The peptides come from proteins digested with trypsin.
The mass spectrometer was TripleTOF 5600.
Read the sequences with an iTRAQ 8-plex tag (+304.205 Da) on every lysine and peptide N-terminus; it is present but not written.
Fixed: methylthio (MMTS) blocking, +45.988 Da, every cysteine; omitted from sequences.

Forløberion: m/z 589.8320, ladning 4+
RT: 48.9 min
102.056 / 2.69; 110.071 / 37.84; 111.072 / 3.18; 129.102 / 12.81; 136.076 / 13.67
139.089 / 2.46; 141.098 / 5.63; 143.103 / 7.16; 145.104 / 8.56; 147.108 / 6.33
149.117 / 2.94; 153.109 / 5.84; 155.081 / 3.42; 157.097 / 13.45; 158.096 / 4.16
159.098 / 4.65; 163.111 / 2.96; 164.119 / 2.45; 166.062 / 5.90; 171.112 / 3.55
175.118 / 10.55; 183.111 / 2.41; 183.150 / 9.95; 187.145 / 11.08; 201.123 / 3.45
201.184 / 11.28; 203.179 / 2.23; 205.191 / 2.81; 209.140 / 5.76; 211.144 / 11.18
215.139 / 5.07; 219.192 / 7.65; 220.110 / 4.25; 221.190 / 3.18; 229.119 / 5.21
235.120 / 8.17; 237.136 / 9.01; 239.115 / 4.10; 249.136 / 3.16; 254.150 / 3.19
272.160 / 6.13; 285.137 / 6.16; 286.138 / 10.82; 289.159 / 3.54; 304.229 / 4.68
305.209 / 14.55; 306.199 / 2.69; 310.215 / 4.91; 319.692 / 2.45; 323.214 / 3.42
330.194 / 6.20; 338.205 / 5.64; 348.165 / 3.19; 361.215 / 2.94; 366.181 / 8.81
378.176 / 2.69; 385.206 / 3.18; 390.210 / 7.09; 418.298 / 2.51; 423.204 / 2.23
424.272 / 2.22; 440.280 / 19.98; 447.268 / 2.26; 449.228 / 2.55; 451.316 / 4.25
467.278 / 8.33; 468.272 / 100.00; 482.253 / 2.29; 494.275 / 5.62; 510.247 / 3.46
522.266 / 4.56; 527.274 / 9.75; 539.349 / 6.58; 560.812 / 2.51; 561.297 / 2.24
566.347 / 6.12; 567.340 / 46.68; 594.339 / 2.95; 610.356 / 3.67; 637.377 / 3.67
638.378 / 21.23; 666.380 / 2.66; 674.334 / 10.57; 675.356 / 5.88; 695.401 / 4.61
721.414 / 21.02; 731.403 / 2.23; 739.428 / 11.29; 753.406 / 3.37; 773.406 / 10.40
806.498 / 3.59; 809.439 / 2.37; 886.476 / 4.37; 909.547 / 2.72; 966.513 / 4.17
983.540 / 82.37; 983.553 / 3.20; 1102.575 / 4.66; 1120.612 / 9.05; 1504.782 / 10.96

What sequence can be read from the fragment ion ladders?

The precursor has m/z 589.8320 and charge 4+, which gives a neutral mass of 2355.299 Da.

y series, read from the C-terminus, starting from water plus a proton (19.018):
y1 175.118: +156.100 = R
y2 289.159: +114.041 = N
y3 390.210: +101.051 = T
y4 527.274: +137.064 = H
y5 674.334: +147.060 = F
y6 773.406: +99.072 = V
y7 886.476: +113.070 = L/I
y8 983.540: +97.064 = P
y9 1120.612: +137.072 = H
Delta mass, final y ion to intact peptide (MH+): 1235.69 = residues not identified by this step

b-ion ladder, read starting at the N-terminus, from a single proton (1.007):
b1 468.272: +467.265 = Y with the terminal +304.21
b2 567.340: +99.068 = V
b3 638.378: +71.038 = A
b4 739.428: +101.050 = T
b6 909.547: +170.119 = tentatively A + V, or G + L/I, order unknown

Given the precursor mass, the b ion at 909.547 and the y ion at 1120.612 break bonds that are 327.15 apart: residues not identified by this step

That gives YVAT[gap 170.119][gap 327.15]HPLVFHTNR; these steps do not settle the rest. L = Leu or Ile.

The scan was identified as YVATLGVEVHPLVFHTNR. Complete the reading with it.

170.119: LG, 170.106 by calculation
327.15: VEV, 327.179 by calculation
The peptide's calculated mass is 2355.301 Da.

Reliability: 99%
Annotation: {"102.056": "Imm-E", "110.071": "Imm-H", "129.102": "internal-GV-CO", "136.076": "Imm-Y", "157.097": "internal-GV", "171.112": "internal-VA", "175.118": "y1+", "183.150": "internal-PL-CO", "187.145": "internal-TL-CO", "201.123": "internal-VE-CO", "209.140": "internal-VH-CO", "211.144": "internal-PL", "215.139": "internal-TL", "229.119": "internal-VE", "235.120": "internal-HP", "237.136": "internal-VH", "239.115": "internal-HT", "254.150": "internal-VAT-H2O", "272.160": "internal-VAT", "286.138": "internal-GVE", "289.159": "y2+", "385.206": "internal-GVEV", "390.210": "y3+", "440.280": "a1+", "447.268": "internal-VHPL", "468.272": "b1+", "510.247": "y4-NH3+", "527.274": "y4+", "539.349": "a2+", "560.812": "y9++", "567.340": "b2+", "594.339": "internal-PLVFH", "638.378": "b3+", "674.334": "y5+", "721.414": "b4-H2O+", "739.428": "b4+", "773.406": "y6+", "809.439": "y14++", "886.476": "y7+", "909.547": "b6+", "966.513": "y8-NH3+", "983.540": "y8+", "1102.575": "y9-H2O+", "1120.612": "y9+", "1504.782": "y13+"}